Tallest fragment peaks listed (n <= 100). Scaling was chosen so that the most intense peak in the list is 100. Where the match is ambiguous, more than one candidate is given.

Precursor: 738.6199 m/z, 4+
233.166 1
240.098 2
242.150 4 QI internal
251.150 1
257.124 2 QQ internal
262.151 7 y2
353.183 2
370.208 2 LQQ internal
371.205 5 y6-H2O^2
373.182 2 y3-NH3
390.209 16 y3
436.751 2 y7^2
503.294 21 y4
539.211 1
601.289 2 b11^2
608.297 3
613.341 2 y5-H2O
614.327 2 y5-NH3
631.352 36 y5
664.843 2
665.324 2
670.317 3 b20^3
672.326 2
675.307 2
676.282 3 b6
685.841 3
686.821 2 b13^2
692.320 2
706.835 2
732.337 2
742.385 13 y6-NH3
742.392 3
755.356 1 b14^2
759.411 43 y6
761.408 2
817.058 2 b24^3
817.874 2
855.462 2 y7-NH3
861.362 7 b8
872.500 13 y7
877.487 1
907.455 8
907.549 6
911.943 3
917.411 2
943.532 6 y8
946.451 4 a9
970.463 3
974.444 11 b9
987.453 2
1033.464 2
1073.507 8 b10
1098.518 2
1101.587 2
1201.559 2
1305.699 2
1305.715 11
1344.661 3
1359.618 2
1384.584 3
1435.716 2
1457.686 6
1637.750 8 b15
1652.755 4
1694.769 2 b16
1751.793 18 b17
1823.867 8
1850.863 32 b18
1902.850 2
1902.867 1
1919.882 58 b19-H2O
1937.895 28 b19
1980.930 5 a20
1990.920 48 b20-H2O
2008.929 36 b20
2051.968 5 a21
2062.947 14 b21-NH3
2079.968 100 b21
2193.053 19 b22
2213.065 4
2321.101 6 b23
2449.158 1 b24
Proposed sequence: [+27.9949]-SATNHHGQIVQGNHQGGVSAALQQIQSR (prob. 85%)
Modified residues: formylation on the N-terminus
Chemical formula: C121H195N45O42
Theoretical neutral mass: 2950.4506 Da
Mass error: -0.0 ppm
Share of listed intensity explained: 84%
Neutral mass: 2950.450 Da
Order not fixed by the main ion series: S1-H6, G7-Q8, G12-N13, S27-R28

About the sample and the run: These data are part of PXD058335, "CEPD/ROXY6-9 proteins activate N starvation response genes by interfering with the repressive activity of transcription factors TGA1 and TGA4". Organism(s): Arabidopsis thaliana. Conditions of this sample: strain: Col-0; material: root; treatment: biotin 150 µM, 1 h; extract: streptavidin pull-down of biotinylated proteins. Cleaved with trypsin. Spectrometer: Q Exactive HF. Charge deconvolution was applied to those fragments whose charge was readable.